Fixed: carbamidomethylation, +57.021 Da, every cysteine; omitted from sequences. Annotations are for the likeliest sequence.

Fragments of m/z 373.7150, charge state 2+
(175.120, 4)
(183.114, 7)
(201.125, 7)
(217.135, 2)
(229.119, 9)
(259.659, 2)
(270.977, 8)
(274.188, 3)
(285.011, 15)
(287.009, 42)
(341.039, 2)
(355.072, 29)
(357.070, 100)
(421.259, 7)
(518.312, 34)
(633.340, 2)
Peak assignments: 175.12 (y(1)) | 274.19 (y(2)) | 421.26 (y(3)) | 518.31 (y(4)) | 259.66 (y(4)²⁺) | 633.34 (y(5)) | 229.12 (b(2)) | 201.13 (a(2))
Leading candidate: IDPFVR
P(correct): 99%
Precursor error: +4.2 ppm
Source protein: Dolichyl-diphosphooligosaccharide--protein glycosyltransferase 48 kDa subunit (DDOST, P39656)
Residues: 360-365
Observed mass: 745.415 Da
Order not fixed by the main ion series: none

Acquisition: Sample species: Homo sapiens. Enzyme used for proteolysis: trypsin. The fragments were produced by HCD.